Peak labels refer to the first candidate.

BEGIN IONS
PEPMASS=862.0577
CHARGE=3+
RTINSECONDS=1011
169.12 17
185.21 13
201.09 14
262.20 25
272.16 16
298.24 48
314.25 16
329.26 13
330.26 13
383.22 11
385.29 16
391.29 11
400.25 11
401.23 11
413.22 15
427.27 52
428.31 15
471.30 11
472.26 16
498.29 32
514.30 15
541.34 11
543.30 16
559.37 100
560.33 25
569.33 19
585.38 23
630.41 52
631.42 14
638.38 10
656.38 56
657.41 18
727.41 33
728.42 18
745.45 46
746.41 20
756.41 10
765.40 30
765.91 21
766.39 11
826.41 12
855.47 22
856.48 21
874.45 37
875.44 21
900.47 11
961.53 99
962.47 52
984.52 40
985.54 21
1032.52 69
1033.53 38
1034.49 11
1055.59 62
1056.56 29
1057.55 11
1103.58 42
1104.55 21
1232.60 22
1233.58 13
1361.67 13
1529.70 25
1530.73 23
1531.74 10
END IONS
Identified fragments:
| m/z | ion |
|---|---|
| 559.37 | y5 |
| 961.53 | y9 |
| 1032.52 | y10 |
| 1055.59 | b11 |
| 656.38 | b7 |
| 962.47 | y9 isotope |
| 630.41 | y6 |
| 745.45 | y7 |
| 1103.58 | y11 |
| 984.52 | b10 |
| 1033.53 | y10 isotope |
| 874.45 | y8 |
| 727.41 | b8 |
| 765.40 | y15(2+) |
| 1056.56 | b11 isotope |
| 1529.70 | y15 |
| 262.20 | y2 |
| 560.33 | y5 isotope |
| 585.38 | b6 |
| 1530.73 | y15 isotope |
| 855.47 | b9 |
| 1232.60 | y12 |
| 985.54 | b10 isotope |
| 875.44 | y8 isotope |
| 1104.55 | y11 isotope |
| 746.41 | y7 isotope |
| 657.41 | b7 isotope |
| 314.25 | b3 |
| 385.29 | b4 |
| 514.30 | b5 |
| 631.42 | y6 isotope |
| 185.21 | b2 |
| 1233.58 | y12 isotope |
| 1361.67 | y13 |
| 391.29 | y3 |
| 541.34 | y5-H2O |
| 756.41 | y15-H2O(2+) |
| 638.38 | b7-H2O |
Ranking:
  LAEAEAAAQEAPAEEAASEDAPAEDK (0.99)
Bonds covered: 21 of 25; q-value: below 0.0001; Source protein: 30S ribosomal protein S24e (Nmar_0535, A9A218); Protein positions: 106-131; Species: Nitrosopumilus maritimus; Neutral mass: 2583.151 Da; Residues whose order the peaks leave open: L1-A2, P12-A13, P22-A23, D25-K26

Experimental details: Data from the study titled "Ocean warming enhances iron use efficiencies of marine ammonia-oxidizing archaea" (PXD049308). The sample originates from Nitrosopumilus maritimus SCM1. Enzyme: trypsin. Instrument = Orbitrap Fusion. Low-resolution MS/MS; allow 0.5 m/z on fragment masses.